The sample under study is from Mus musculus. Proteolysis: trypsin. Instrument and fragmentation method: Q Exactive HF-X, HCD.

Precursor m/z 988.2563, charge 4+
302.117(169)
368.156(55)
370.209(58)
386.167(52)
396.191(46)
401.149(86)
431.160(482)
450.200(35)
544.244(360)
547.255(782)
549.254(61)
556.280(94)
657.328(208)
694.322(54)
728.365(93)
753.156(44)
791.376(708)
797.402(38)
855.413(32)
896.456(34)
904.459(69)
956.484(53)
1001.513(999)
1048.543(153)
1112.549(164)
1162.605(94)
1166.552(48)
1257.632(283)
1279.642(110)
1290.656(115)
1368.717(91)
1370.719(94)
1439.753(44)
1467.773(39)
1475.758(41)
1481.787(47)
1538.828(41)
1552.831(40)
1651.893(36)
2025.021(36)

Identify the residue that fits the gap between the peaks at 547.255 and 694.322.
The separation is 147.067, consistent with phenylalanine (F) at residue mass 147.068.

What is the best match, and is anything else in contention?
[Acetyl]-MQEIIASVDHIKFDLEIAVEQQLGAQPLPFPGMDK, 0.99

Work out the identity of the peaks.
302.12,b2+
368.16,internal EQQ-H2O
370.21,internal QQL
386.17,internal EQQ
396.19,y7++
401.15,internal PGMD
431.16,b3+
450.20,y4+
544.24,b4+
547.26,y5+
556.28,y10-H2O++
657.33,b5+
694.32,y6+
728.37,b6+
791.38,y7+
896.46,b8-H2O+
904.46,y8+
956.48,b16++
1001.51,y9+
1048.54,b18++
1112.55,y10-NH3+
1162.61,b20++
1166.55,b10+
1257.63,y12+
1279.64,b11+
1290.66,b22++
1370.72,y13+
2025.02,b17+

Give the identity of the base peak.
mz=1001.513; ion=y9+; description=the last 9 residues (PLPFPGMDK), charge 1+

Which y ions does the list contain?
y4, y5, y6, y7, y8, y9, y12 and y13.